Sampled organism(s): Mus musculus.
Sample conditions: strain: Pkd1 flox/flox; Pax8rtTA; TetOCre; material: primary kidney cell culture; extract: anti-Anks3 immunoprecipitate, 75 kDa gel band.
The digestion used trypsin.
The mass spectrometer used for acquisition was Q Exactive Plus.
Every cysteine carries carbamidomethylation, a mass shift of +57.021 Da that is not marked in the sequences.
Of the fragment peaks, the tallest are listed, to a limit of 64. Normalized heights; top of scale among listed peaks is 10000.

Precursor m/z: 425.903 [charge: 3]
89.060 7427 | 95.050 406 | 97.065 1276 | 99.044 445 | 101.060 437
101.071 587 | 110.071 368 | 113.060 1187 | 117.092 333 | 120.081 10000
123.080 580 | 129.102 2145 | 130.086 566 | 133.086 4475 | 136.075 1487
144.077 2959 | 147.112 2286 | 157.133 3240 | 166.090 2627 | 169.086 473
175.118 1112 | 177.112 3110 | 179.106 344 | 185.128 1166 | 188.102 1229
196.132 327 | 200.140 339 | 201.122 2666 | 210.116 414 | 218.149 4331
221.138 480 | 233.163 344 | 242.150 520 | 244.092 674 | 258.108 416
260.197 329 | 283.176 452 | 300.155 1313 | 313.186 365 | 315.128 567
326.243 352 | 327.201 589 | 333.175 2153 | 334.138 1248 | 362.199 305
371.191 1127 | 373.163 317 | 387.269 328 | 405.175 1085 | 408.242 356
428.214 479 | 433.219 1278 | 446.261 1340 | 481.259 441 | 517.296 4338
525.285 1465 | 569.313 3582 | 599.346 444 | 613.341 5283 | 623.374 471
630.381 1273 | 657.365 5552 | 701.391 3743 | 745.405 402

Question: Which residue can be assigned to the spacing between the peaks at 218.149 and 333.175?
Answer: A difference of 115.026 is observed; it matches aspartate (D), residue mass 115.027.

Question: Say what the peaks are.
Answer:
- 147.112: y1
- 218.149: y2
- 333.175: y3
- 446.261: y4
- 517.296: y5
- 630.381: y6
- 185.128: b2
- 313.186: b3
- 428.214: b4
- 129.102: y1-H2O
- 130.086: y1-NH3
- 200.140: y2-H2O
- 201.122: y2-NH3
- 157.133: a2
- 300.155: internal AID
- 315.128: internal QDA
- 334.138: internal DAF
- 371.191: internal AIDA
- 101.071: imm(Q)
- 120.081: imm(F)

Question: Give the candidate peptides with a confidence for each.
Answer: ALQDAFLAIDAK 99%